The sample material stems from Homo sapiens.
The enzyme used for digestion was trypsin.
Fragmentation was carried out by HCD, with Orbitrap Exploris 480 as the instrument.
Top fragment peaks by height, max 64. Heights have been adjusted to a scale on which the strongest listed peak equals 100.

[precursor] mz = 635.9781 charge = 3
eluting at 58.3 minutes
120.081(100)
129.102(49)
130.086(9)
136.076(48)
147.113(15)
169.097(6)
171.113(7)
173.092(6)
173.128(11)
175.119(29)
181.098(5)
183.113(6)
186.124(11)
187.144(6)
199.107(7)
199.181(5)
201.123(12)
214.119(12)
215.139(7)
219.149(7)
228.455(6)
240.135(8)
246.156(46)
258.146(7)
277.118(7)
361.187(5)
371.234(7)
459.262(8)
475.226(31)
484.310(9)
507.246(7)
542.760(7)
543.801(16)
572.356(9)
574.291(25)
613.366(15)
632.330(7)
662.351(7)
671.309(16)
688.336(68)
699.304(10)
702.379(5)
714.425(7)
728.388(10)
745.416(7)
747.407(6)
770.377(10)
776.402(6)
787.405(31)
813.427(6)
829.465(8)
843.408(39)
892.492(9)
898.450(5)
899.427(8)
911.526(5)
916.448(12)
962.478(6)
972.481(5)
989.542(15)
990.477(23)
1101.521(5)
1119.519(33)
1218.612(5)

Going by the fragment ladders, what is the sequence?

The precursor ion at m/z 635.9781 carries charge 3+, so its neutral mass is 1904.912 Da.

Starting from water plus a proton (19.018), the y series reads from the C-terminus:
y1 175.119: +156.101 = R
y2 246.156: +71.037 = A
y3 361.187: +115.031 = D
y4 475.226: +114.039 = N
y5 574.291: +99.065 = V
y6 688.336: +114.045 = N
y7 787.405: +99.069 = V
y8 916.448: +129.043 = E
From the final y ion to the whole peptide (MH+): 989.47 = a gap (residues unknown)

b ions read from the N-terminal end; the starting point is a proton (1.007):
b2 258.146: +257.139 = a gap that may be E + K, or R + T (this step gives no order)
b3 371.234: +113.088 = L/I
b4 484.310: +113.076 = L/I
b5 613.366: +129.056 = E
b6 728.388: +115.022 = D
b7 843.408: +115.020 = D
b8 990.477: +147.069 = F
b9 1119.519: +129.042 = E

Partial sequence: [gap 257.139]LLEDDFEVNVNDAR. Read L as L or I.

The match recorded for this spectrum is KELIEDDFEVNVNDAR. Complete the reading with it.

257.139: KE, 257.138 by calculation
Calculated mass 1904.912 Da; observed 1904.912 Da.

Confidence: 99%
Ion assignments: 120.08: imm. F, 175.12: y1, 181.10: y3++, 186.12: internal-VN-CO, 214.12: internal-VN, 240.14: b2-H2O, 246.16: y2, 258.15: b2, 277.12: internal-FE, 361.19: y3, 371.23: b3, 475.23: y4, 484.31: b4, 574.29: y5, 613.37: b5, 671.31: y6-NH3, 688.34: y6, 728.39: b6, 770.38: y7-NH3, 787.41: y7, 843.41: b7, 898.45: y8-H2O, 899.43: y8-NH3, 916.45: y8, 962.48: a8, 972.48: b8-H2O, 990.48: b8, 1101.52: b9-H2O, 1119.52: b9